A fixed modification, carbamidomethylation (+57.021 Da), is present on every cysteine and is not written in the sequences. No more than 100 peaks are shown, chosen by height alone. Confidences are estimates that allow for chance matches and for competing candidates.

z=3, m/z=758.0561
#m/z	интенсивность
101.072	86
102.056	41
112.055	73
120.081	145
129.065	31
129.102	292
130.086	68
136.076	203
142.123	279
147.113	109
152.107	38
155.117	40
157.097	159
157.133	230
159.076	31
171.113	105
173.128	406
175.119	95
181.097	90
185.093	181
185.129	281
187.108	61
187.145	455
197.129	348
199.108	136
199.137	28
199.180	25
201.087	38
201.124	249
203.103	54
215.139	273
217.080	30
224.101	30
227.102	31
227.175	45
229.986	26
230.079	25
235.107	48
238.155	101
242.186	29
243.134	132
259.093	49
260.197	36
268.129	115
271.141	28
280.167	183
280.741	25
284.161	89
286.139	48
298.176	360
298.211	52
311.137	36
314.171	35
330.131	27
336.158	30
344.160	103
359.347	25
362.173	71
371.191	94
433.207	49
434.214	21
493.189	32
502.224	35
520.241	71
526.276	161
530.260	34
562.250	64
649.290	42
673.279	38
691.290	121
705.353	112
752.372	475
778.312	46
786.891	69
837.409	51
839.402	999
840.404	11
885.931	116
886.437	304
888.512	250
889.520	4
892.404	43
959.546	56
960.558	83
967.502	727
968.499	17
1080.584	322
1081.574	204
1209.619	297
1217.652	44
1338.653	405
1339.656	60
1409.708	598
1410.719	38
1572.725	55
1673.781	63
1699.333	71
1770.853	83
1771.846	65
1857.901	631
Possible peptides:
1. ITTVSPTYAEEIKSPEFGFR	firm
Molecular formula: C104H158N24O33
Share of listed intensity explained: 71%
Bonds covered: 14 of 19
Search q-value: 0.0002
From protein: Glycogen synthase (glgA, S6A4N1)
Precursor neutral mass: 2271.146 Da
Fragment matches: {"175.119": "y1 +R", "526.276": "y4 +FGF", "752.372": "y6 +PE", "839.402": "y7 +S", "967.502": "y8 +K", "1080.584": "y9 +I", "1209.619": "y10 +E", "1338.653": "y11 +E", "1409.708": "y12 +A", "705.353": "y12(2+)", "786.891": "y13(2+) +Y", "837.409": "y14(2+) +T", "1770.853": "y15 +P", "885.931": "y15(2+)", "1857.901": "y16 +S", "215.139": "b2 +IT", "197.129": "b2-H2O", "298.176": "b3-H2O", "187.145": "a2", "157.097": "internal SP-CO", "171.113": "internal PT-CO", "173.128": "internal TV-CO", "181.097": "internal PT-H2O", "185.093": "internal SP", "187.108": "internal VS", "199.108": "internal PT", "201.087": "internal AE", "201.124": "internal TV", "203.103": "internal TT", "227.102": "internal PE", "235.107": "internal YA", "242.186": "internal IK", "243.134": "internal EI", "259.093": "internal EE", "268.129": "internal SPT-H2O", "284.161": "internal VSP", "286.139": "internal SPT", "330.131": "internal AEE", "344.160": "internal PTY-H2O", "362.173": "internal PTY", "433.207": "internal PTYA", "493.189": "internal YAEE", "562.250": "internal PTYAE", "691.290": "internal PTYAEE", "102.056": "imm(E)", "120.081": "imm(F)", "136.076": "imm(Y)", "434.214": "internal PTYA 13C", "840.404": "y7 13C", "968.499": "y8 13C", "1339.656": "y11 13C", "1410.719": "y12 13C", "1771.846": "y15 13C"}

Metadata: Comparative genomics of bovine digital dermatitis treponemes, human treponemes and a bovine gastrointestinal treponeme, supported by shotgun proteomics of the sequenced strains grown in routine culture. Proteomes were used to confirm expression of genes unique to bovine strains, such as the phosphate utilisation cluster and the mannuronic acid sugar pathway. Sample details: organism: Treponema pedis; material: cell pellet. The protein sample was treated with trypsin for digestion. The peptides were measured on Q Exactive.